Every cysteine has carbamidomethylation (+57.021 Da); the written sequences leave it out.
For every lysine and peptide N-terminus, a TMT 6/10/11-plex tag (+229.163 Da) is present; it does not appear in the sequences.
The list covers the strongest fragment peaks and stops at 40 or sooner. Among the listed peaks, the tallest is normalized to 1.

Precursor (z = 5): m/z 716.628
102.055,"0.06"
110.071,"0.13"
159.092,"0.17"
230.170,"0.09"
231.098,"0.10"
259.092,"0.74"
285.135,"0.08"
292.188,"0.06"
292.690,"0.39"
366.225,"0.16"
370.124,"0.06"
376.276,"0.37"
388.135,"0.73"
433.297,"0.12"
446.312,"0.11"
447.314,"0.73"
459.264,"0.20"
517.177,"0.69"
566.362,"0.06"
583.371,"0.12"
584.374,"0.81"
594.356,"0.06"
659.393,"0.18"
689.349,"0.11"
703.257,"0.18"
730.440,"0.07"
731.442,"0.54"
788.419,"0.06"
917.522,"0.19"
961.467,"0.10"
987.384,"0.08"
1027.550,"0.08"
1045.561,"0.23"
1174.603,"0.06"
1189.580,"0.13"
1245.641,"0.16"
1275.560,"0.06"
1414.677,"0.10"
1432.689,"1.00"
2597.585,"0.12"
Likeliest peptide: LGGHGPSFPLKGITEQQKEGLEIVK
Probability: 60%
Ion assignments:
102.055,"0.06" (E immonium)
110.071,"0.13" (H immonium)
159.092,"0.17" (n/a)
230.170,"0.09" (tag ion)
231.098,"0.10" (n/a)
259.092,"0.74" (n/a)
285.135,"0.08" (n/a)
292.188,"0.06" (n/a)
292.690,"0.39" (n/a)
366.225,"0.16" (n/a)
370.124,"0.06" (n/a)
376.276,"0.37" (y1)
388.135,"0.73" (n/a)
433.297,"0.12" (n/a)
446.312,"0.11" (n/a)
447.314,"0.73" (n/a)
459.264,"0.20" (n/a)
517.177,"0.69" (n/a)
566.362,"0.06" (a4)
583.371,"0.12" (n/a)
584.374,"0.81" (n/a)
594.356,"0.06" (b4)
659.393,"0.18" (n/a)
689.349,"0.11" (n/a)
703.257,"0.18" (n/a)
730.440,"0.07" (n/a)
731.442,"0.54" (n/a)
788.419,"0.06" (n/a)
917.522,"0.19" (n/a)
961.467,"0.10" (n/a)
987.384,"0.08" (n/a)
1027.550,"0.08" (n/a)
1045.561,"0.23" (n/a)
1174.603,"0.06" (n/a)
1189.580,"0.13" (n/a)
1245.641,"0.16" (n/a)
1275.560,"0.06" (n/a)
1414.677,"0.10" (n/a)
1432.689,"1.00" (n/a)
2597.585,"0.12" (y17)

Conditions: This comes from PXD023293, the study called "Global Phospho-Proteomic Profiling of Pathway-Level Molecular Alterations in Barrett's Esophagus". Derived from Homo sapiens. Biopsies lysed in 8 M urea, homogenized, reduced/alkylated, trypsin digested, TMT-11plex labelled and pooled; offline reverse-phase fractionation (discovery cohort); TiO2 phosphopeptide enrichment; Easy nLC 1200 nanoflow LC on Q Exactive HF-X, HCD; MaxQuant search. Recorded for this sample: material: esophageal biopsy; multiplexed: Barrett's esophagus, paired adjacent normal and non-Barrett's control biopsies. Proteins were cut into peptides with trypsin. Spectra were acquired on Q Exactive HF-X. Peaks come from MaxQuant's processed lists, in which most multiply charged fragments are given as 1+.